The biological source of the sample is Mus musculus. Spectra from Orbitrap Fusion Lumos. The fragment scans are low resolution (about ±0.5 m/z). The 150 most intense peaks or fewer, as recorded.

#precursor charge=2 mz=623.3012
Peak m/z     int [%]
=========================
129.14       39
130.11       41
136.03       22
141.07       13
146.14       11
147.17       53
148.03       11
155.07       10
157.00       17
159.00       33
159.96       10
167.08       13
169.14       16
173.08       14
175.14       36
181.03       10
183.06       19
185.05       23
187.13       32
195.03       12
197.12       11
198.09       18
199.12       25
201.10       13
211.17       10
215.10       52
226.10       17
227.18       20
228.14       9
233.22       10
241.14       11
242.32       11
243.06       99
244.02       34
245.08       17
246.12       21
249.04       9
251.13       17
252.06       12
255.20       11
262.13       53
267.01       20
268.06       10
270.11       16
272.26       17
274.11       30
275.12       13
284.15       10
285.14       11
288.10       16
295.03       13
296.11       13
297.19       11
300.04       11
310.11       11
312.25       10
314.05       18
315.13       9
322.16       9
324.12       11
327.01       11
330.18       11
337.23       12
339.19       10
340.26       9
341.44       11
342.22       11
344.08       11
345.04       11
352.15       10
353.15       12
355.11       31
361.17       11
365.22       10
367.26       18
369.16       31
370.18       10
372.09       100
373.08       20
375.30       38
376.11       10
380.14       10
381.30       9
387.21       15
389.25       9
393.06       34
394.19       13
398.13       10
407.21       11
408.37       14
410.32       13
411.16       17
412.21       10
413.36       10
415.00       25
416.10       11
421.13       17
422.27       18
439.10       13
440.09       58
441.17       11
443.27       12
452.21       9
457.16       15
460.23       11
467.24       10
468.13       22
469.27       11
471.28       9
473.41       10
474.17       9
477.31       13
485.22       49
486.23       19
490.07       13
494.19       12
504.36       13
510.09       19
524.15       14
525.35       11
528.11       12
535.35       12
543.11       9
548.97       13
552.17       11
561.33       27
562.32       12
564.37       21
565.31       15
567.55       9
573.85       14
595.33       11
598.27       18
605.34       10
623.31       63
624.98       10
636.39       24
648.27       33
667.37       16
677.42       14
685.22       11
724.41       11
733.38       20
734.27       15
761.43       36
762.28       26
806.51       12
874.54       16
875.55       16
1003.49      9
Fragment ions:
y1	147.17
y3	372.09
y4	485.22
y7	1003.49
b2	243.06
y1-H2O	129.14
b3-H2O	353.15
a2	215.10
y3 iso1	373.08
y4 iso1	486.23
Sequences that fit:
- LEQY(ph)M(ox)LKPK (99%)
Error: +0.2 ppm
Intensity explained: 17%
Observed mass: 1244.588 Da